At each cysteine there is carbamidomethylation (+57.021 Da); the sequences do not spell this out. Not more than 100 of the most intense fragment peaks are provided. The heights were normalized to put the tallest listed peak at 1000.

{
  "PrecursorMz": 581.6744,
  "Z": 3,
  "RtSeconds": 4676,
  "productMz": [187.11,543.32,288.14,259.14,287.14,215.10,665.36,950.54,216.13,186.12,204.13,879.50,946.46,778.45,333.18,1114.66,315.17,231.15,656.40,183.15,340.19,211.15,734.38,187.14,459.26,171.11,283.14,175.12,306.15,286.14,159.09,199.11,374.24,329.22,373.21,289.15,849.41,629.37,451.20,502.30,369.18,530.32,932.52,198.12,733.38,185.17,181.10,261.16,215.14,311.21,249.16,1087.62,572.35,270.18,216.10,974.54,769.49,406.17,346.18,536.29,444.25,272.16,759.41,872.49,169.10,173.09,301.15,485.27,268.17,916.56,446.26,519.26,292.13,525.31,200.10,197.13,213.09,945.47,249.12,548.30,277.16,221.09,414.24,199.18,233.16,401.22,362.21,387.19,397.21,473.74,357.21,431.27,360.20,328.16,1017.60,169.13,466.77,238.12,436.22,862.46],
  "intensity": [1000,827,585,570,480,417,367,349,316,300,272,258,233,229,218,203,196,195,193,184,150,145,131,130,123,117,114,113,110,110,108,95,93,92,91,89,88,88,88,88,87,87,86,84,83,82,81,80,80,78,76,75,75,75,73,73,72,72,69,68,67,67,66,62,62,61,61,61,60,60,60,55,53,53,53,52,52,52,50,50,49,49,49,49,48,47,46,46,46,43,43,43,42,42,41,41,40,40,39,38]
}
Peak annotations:
186.12 → y2-H2O
187.11 → y2-NH3
198.12 → b2-H2O
199.11 → b2-NH3
204.13 → y2
216.13 → b2
272.16 → y5²⁺
286.14 → int(LDG)
301.15 → int(DGK)
311.21 → b3-H2O
315.17 → y3-H2O
328.16 → int(PTF-H2O)
329.22 → b3
333.18 → y3
340.19 → int(PIE)
346.18 → int(PTF)
357.21 → int(KLD)
374.24 → int(FII)
397.21 → int(PIEG)
414.24 → b8²⁺
444.25 → b4
446.26 → y4
459.26 → int(PTFI)
525.31 → y5-H2O
543.32 → y5
572.35 → int(PTFII)
629.37 → b6
656.40 → y6
769.49 → y7
916.56 → y8
974.54 → b9
1017.60 → y9
1087.62 → b10
1114.66 → y10
Sequence: SKLDGKPTFIIPIEGK
Confidence: very strong
Modified residues: none | Chemical formula: C81H135N19O23 | Theoretical neutral mass: 1741.9978 Da | Mass error: +2.0 ppm | Bond coverage: 12 of 15 | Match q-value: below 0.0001 | Protein: Regucalcin (101745537, A0A8R2AL58) | Location: 61-76 | Organism: Bombyx mori

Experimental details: The origin of the sample is Bombyx mori. Experimental condition: material: whole animal; time: pupa, day 3 post-pupation; stage: pupa. Digestion of the proteins employed trypsin. The measurements used Orbitrap Exploris 480 as the mass spectrometer and HCD for fragmentation.